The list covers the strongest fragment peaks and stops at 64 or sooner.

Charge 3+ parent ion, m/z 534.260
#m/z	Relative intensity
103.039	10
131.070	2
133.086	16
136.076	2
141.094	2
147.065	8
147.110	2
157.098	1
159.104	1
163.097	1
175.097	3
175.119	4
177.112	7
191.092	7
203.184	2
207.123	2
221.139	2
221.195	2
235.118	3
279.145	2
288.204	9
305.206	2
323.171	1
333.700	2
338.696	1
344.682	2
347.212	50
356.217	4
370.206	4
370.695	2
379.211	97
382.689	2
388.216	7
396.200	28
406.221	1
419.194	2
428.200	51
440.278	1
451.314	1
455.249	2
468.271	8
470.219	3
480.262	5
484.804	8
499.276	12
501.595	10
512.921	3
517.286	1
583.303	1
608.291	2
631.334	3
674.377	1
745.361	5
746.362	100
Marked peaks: y(1)+ 175.119; y(2)+ 288.204; y(6)++ 428.200; b(1)+ 468.271; b(2)+ 631.334; b(3)+ 746.362; y(6)-H3PO4++ 379.211; y(6)-CH4SO++ 396.200; y(6)-H2O++ 419.194; b(7)-H3PO4++ 608.291; a(1)+ 440.278; p-H3PO4+++ 501.595; p-CH4SO+++ 512.921; imm Y 136.076
Leading candidate: [+304.2054]-YYDPRM[+15.9949]S[+79.9663]LR [80%] or [+304.2054]-YYDP[+15.9949]RMS[+79.9663]LR [10%]
Too few site-determining ions to place the modification firmly.
Observed mass: 1599.758 Da

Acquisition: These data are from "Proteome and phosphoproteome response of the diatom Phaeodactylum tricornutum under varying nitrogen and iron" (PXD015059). Organism(s): Phaeodactylum tricornutum. Recorded for this sample: material: cells; fraction: fraction 2. Mass spectrometer used: LTQ Orbitrap Velos.